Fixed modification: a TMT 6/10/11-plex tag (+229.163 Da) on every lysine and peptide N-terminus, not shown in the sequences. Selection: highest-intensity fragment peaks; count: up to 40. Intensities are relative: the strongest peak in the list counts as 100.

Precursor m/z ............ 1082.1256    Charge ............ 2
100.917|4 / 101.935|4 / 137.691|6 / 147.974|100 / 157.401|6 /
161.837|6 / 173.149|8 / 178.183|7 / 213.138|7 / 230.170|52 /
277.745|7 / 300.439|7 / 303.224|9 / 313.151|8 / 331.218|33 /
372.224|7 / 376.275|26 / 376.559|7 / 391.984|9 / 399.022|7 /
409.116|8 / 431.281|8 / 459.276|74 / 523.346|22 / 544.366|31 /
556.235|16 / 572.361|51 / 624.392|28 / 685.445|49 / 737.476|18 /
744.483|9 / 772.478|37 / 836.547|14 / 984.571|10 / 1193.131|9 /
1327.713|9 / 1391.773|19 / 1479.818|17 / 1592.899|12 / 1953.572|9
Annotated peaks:
* 376.275 = y1
* 523.346 = y2
* 624.392 = y3
* 737.476 = y4
* 836.547 = y5
* 1391.773 = y10
* 331.218 = b1
* 459.276 = b2
* 572.361 = b3
* 685.445 = b4
* 772.478 = b5
* 1327.713 = b10
* 303.224 = a1
* 431.281 = a2
* 544.366 = a3
* 744.483 = a5
* 313.151 = internal PNT
* 556.235 = internal PNTQD
* 230.170 = tag ion
Top candidate: TQILSPNTQDVLTFK (very high)
PTMs: only the fixed ones
Monoisotopic mass: 2162.2353 Da
Explained intensity: 67%
Cleavages seen: 10 of 14
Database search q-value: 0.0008
Source protein: N-acetylgalactosamine kinase (GALK2, A0A8C0MLJ8)
Organism: Canis lupus
Observed mass: 2162.237 Da
Stretches of unproven order: P6-D10

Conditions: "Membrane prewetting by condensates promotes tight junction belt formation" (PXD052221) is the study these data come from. Material from Canis lupus familiaris was analysed. The sample: strain: MDCK-II. The protease here was trypsin. Acquisition instrument: Orbitrap Fusion Lumos.